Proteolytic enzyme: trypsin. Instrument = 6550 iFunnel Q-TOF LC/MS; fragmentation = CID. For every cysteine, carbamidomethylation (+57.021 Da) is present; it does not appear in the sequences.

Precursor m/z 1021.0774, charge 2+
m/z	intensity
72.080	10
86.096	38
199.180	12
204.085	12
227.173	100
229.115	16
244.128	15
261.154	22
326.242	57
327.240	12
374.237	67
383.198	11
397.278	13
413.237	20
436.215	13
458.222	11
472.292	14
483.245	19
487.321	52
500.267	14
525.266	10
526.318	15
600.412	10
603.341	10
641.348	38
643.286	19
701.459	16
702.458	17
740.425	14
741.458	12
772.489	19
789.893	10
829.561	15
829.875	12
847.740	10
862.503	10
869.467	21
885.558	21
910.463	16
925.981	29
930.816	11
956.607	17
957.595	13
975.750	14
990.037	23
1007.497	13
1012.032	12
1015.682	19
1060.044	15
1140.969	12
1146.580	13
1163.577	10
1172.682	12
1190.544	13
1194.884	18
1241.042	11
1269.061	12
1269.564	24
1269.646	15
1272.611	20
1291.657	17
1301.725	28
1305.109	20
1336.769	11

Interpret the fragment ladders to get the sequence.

The precursor's neutral mass is 2040.140 Da, given m/z 1021.0774 and charge 2+.

We read the y series from the C-terminus, starting from water plus a proton (19.018):
y2 261.154: +242.136 = tentatively E + L/I, or K + N, order unknown
y3 374.237: +113.083 = L/I
y4 487.321: +113.084 = L/I
y5 600.412: +113.091 = L/I
y6 701.459: +101.047 = T
y7 772.489: +71.030 = A
y8 885.558: +113.069 = L/I
y9 956.607: +71.049 = A
y11 1172.682: +216.075 = tentatively D + T, or E + S, order unknown
y12 1301.725: +129.043 = E
Between the last y ion and the whole peptide (MH+): 739.42 = an unassigned stretch

b series, read from the N-terminus, starting from a proton (1.007):
b2 227.173: +226.166 = perhaps L/I + L/I
b3 326.242: +99.069 = V
b4 397.278: +71.036 = A
b5 526.318: +129.040 = E
b6 641.348: +115.030 = D
b7 740.425: +99.077 = V
b8 869.467: +129.042 = E
b(n) 1269.646: +400.179 = an unassigned stretch

Putting the steps together: [226.166 Da]VAEDVE[216.075 Da]ALATLLL[242.136 Da]. This is not a full sequence. L is written for L/I.

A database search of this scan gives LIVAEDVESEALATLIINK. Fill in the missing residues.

226.166: LI, 226.168 by calculation
216.075: SE, 216.075 by calculation
242.136: NK, 242.138 by calculation
Total: 2040.135 Da calculated, 2040.140 Da from the precursor.

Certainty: 0.99
Assigned peaks: 72.080 [imm(V)] | 86.096 [imm(L/I)] | 199.180 [a2] | 227.173 [b2] | 229.115 [int VE] | 244.128 [y2-NH3] | 261.154 [y2] | 326.242 [b3] | 374.237 [y3] | 397.278 [b4] | 413.237 [int IVAE] | 487.321 [y4] | 526.318 [b5] | 600.412 [y5] | 641.348 [b6] | 701.459 [y6] | 740.425 [b7] | 772.489 [y7] | 869.467 [b8] | 885.558 [y8] | 956.607 [y9] | 1172.682 [y11] | 1269.646 [b12] | 1301.725 [y12]